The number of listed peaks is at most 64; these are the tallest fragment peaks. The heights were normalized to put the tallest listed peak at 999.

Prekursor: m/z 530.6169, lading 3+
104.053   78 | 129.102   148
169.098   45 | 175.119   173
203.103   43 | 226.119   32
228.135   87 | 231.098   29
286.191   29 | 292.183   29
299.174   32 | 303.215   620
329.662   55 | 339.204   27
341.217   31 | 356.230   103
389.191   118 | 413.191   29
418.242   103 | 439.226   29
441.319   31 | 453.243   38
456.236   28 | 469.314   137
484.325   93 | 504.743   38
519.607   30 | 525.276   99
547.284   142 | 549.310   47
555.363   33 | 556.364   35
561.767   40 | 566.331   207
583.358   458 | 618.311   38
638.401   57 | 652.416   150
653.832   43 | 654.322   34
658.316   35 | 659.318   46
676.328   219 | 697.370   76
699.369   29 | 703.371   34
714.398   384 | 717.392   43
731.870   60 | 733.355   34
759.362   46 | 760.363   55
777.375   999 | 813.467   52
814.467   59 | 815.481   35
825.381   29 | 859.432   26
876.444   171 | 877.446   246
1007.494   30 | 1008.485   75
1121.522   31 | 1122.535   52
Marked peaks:
y1	175.12
y2	303.22
y3	418.24
y4	547.28
y5	676.33
y6	777.38
y6++	389.19
y7	876.44
y9	1121.52
b4	356.23
b5	469.31
b6	583.36
b6++	292.18
b7	714.40
b8	813.47
y2-NH3	286.19
y5-H2O	658.32
y5-H2O++	329.66
y6-H2O	759.36
b2-NH3	169.10
b4-NH3	339.20
b6-NH3	566.33
b7-NH3	697.37
a5	441.32
a6	555.36
internal-TE-CO	203.10
internal-IN	228.14
internal-TE	231.10
internal-AIN	299.17
internal-GVAI	341.22
Imm-M	104.05
Match: KGVAINMVTEEDKR
Estimated confidence: very high, 99%
Modifications: none
Molecular formula: C66H116N20O23S
Mass error: +2.9 ppm
Order taken from the database: K1-A4

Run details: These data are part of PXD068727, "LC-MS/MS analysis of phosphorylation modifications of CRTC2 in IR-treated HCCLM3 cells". Species: Homo sapiens. Sample details: strain: HCCLM3; material: cells; treatment: ionizing irradiation; extract: CRTC2 pull-down, tryptic digest. For digestion, trypsin was used. Recorded with HCD fragmentation (instrument: Orbitrap Eclipse).